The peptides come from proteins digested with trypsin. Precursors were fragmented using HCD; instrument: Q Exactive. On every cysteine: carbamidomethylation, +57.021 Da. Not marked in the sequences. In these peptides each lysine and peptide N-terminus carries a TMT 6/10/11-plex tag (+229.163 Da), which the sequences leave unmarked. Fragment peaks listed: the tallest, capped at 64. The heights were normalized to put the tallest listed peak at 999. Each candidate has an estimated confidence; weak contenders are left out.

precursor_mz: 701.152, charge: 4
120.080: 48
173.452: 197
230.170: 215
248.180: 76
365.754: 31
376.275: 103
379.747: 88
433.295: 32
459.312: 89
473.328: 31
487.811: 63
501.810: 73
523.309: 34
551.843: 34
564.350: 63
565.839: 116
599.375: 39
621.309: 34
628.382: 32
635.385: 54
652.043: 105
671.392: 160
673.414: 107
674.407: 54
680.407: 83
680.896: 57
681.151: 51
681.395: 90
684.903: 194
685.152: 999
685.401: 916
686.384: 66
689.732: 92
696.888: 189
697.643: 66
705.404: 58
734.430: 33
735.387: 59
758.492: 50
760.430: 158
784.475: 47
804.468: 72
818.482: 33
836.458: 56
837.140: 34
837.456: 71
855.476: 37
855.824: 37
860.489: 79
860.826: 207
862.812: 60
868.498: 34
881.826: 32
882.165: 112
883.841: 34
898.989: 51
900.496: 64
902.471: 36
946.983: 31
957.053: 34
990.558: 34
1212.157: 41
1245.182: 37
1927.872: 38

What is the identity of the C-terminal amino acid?
Lysine [K].

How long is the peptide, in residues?
The peptide is 16 residues long.

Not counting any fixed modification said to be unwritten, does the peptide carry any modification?
Modified: yes (oxidation on M15).

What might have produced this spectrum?
GKNPFQFDFGKLPDM[+15.9949]K (high, 99%)

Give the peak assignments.
imm. F 120.080
tag ion 230.170
y1 376.275
b3++ 379.747
y2-CH4SO 459.312
b5++ 501.810
y2 523.309
b6++ 565.839
y3-NH3 621.309
b11+++ 652.043
y4-CH4SO 671.392
y8-CH4SO++ 673.414
p-CH4SO++++ 685.152
p-CH4SO++++ 13C 685.401
b12+++ 689.732
b8++ 696.888
y8++ 705.404
y4 735.387
b3 758.492
b14+++ 760.430
y5-CH4SO 784.475
y10++ 836.458
y11++ 900.496

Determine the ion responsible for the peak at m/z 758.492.
That peak, m/z 758.492, is b3: the first 3 residues (GKN), charge 1+.

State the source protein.
Protein PLASTID TRANSCRIPTIONALLY ACTIVE 16, chloroplastic (PTAC16, Q9STF2), residues 53 to 68.

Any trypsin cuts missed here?
2 altogether: after K2 and K11.